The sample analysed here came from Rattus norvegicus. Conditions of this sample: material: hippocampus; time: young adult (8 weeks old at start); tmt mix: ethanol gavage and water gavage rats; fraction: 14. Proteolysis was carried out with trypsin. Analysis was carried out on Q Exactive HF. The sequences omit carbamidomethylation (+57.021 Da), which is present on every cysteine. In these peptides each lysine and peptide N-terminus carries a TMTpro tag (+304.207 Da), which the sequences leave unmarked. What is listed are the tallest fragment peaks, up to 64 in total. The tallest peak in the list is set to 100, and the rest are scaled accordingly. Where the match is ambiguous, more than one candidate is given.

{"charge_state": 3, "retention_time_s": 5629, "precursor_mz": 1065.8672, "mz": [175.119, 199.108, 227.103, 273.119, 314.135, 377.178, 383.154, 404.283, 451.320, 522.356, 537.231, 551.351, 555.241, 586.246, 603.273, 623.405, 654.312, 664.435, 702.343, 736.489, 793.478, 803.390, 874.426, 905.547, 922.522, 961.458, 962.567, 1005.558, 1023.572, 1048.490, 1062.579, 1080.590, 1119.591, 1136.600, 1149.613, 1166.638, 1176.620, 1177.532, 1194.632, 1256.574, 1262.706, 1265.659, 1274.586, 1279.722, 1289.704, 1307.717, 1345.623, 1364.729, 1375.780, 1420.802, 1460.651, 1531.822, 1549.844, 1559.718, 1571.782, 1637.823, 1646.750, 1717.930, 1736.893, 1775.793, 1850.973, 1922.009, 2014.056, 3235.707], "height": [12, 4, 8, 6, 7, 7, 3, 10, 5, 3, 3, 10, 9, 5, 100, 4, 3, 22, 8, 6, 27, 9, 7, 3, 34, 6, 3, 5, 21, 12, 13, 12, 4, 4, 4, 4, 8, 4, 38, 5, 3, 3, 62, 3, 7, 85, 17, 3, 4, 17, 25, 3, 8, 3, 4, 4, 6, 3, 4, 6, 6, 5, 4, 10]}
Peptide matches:
1) VFIEETGNLIESVDAPESSATVPESDR [99%]
PTMs: only the fixed ones | Monoisotopic mass: 3194.5791 Da | Intensity explained: 87% | Bond coverage: 24 of 26 | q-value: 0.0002 | Neutral mass: 3194.580 Da | Residues the ladder does not order: P23-E24, S25-D26
Annotation:
y1: 175.119
internal PE-CO: 199.108
internal PE: 227.103
y2-NH3: 273.119
internal PES: 314.135
y3: 377.178
b1: 404.283
b2: 551.351
y5-NH3: 586.246
y5: 603.273
b3: 664.435
y6: 702.343
b4: 793.478
y7: 803.390
y8: 874.426
b5: 922.522
y9: 961.458
b6-H2O: 1005.558
b6: 1023.572
y10: 1048.490
b7-H2O: 1062.579
b7: 1080.590
a8: 1166.638
b8-H2O: 1176.620
y11: 1177.532
b8: 1194.632
y12-H2O: 1256.574
y12: 1274.586
a9: 1279.722
b9-H2O: 1289.704
b9: 1307.717
y13: 1345.623
b10: 1420.802
y14: 1460.651
b11-H2O: 1531.822
b11: 1549.844
y15: 1559.718
y16: 1646.750
b13-H2O: 1717.930
y17: 1775.793
b14: 1850.973
b15: 1922.009